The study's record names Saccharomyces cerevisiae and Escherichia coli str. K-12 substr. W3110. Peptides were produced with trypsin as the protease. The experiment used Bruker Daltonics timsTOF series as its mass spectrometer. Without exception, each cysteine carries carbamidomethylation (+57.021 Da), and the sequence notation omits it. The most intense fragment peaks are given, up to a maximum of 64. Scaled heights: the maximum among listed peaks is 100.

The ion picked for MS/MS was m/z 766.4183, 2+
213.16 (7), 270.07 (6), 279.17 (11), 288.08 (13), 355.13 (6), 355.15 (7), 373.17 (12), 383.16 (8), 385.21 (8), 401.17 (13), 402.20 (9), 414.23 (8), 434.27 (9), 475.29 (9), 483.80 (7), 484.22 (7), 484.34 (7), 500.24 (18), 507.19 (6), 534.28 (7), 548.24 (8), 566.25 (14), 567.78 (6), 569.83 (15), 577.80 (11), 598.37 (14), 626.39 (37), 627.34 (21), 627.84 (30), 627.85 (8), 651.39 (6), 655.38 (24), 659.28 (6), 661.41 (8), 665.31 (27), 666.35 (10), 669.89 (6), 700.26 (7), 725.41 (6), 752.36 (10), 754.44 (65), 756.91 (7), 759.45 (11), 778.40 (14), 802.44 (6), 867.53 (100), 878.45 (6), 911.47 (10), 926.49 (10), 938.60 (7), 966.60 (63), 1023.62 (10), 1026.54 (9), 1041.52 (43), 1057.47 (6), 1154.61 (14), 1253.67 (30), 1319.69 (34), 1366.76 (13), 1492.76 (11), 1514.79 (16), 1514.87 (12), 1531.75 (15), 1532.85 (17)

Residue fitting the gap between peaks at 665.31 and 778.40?
The observed gap, 113.09, agrees with the residue mass of leucine or isoleucine (L/I), 113.08.

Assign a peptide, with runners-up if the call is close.
VLGDKIQLVGDDLF 99%

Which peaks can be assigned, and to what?
ion	m/z
b2	213.16
y2	279.17
int. GDD	288.08
b4	385.21
int. GDDL	401.17
int. LGDK	414.23
b8(2+)	434.27
b9-17(2+)	475.29
b9(2+)	483.80
y5-18	548.24
y5	566.25
b11(2+)	569.83
b6	626.39
b12(2+)	627.34
y6	665.31
b7	754.44
y7	778.40
b8	867.53
b9	966.60
b10	1023.62
b12	1253.67
y12	1319.69
b13	1366.76